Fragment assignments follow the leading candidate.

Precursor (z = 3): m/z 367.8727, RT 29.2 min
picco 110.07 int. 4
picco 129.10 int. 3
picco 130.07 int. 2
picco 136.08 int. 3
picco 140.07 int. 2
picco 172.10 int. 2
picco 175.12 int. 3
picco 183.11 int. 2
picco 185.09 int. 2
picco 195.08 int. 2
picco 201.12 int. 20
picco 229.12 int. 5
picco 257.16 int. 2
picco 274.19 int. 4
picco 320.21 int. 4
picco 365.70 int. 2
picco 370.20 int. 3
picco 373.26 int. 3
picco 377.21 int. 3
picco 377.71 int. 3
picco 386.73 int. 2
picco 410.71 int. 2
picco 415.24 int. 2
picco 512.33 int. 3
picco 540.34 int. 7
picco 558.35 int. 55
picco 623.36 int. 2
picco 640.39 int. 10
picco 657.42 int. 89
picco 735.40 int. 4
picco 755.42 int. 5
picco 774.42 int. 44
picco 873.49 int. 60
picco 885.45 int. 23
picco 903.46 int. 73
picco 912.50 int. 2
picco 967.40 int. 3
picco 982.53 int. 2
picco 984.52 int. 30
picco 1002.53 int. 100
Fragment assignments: 274.19 y(2) +RV, 373.26 y(3) +V, 657.42 y(5) +QR, 386.73 y(6)++ +D, 873.49 y(7) +T, 1002.53 y(8) +E, 229.12 b(2) +VE, 984.52 b(8), 257.16 y(2)-NH3, 512.33 y(4)-NH3, 640.39 y(5)-NH3, 755.42 y(6)-NH3, 201.12 a(2), 540.34 internal QRVR
Candidate: VETDQRVRV, probability 99%
Mods: none | Chemical formula: C45H80N16O16 | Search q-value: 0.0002 | Source protein: Germinal-center associated nuclear protein (MCM3AP, O60318) | Position in protein: 1197-1205 | Taxon: Homo sapiens

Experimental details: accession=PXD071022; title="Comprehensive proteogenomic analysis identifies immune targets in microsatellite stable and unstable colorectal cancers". The biological source of the sample is Homo sapiens. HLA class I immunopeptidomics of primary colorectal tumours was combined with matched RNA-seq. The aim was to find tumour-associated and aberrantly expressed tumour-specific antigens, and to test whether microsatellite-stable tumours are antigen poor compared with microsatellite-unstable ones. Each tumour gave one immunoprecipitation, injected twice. Experimental condition: material: primary tumor tissue (large intestine); clinical group: mucinous adenocarcinoma; extract: HLA class I peptides (W6/32 immunoprecipitation). Was there a digestion step? No, the peptides were measured without protease treatment. For these measurements the instrument was Orbitrap Ascend.